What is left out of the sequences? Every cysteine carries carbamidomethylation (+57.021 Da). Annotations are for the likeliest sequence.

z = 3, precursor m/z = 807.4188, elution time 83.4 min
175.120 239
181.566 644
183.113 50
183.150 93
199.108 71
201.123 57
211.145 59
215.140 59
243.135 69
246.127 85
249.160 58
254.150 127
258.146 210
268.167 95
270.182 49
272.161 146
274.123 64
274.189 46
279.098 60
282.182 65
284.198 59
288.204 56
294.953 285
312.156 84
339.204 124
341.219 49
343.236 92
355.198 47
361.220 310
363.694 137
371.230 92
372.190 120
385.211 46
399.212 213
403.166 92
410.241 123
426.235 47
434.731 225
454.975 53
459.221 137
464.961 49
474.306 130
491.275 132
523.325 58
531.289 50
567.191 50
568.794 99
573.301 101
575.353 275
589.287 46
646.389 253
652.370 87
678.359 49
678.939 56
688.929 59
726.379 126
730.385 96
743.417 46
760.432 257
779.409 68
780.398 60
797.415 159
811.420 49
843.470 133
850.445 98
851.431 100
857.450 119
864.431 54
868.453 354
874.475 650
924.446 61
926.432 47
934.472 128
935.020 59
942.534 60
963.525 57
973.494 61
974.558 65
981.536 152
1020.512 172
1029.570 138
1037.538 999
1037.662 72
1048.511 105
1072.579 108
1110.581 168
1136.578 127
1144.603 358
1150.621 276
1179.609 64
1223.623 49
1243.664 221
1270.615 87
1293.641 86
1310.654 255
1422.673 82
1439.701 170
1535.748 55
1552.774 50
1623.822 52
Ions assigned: 175.120 [y1], 183.113 [LS-H2O internal], 201.123 [LS internal], 215.140 [TL internal], 243.135 [LE internal], 246.127 [CI-CO internal], 258.146 [b2], 268.167 [PK(+42.01) internal], 274.123 [CI internal], 274.189 [y2], 339.204 [PK(+42.01)A internal], 355.198 [SPK(+42.01) internal], 361.220 [y3], 363.694 [b6²⁺], 372.190 [b3], 385.211 [AALE internal], 399.212 [b7²⁺], 403.166 [LEC internal], 410.241 [PK(+42.01)AA internal], 426.235 [SPK(+42.01)A internal], 434.731 [b8²⁺], 459.221 [b4], 474.306 [y4], 491.275 [b9²⁺], 523.325 [PK(+42.01)AAL internal], 575.353 [y5], 646.389 [y6], 652.370 [PK(+42.01)AALE internal], 726.379 [b6], 760.432 [y7], 779.409 [b7-H2O], 780.398 [b7-NH3], 797.415 [b7], 850.445 [b8-H2O], 851.431 [b8-NH3], 857.450 [y8-NH3], 868.453 [b8], 874.475 [y8], 963.525 [b9-H2O], 981.536 [b9], 1020.512 [y9-NH3], 1037.538 [y9], 1110.581 [b10], 1150.621 [y10], 1270.615 [b11], 1293.641 [y11-NH3], 1310.654 [y11], 1422.673 [y12-NH3], 1439.701 [y12], 1535.748 [y13-NH3], 1552.774 [y13], 1623.822 [y14]
Sequence: SK(+42.01)NSPK(+42.01)AALECIYNNATLSVR
Match confidence: leaning, 70%
Competing matches: (+42.01)-SKNSPK(+42.01)AALECIYNNATLSVR (doubtful, 5%); something else (doubtful, 25%)
These differ only in where the modification sits.

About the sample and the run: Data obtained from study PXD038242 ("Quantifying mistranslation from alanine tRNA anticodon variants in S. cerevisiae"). Source species: Saccharomyces cerevisiae. Sample conditions: material: cells; medium: medium lacking leucine and uracil. Protease: trypsin. Instrument: Orbitrap Eclipse; fragmentation: HCD.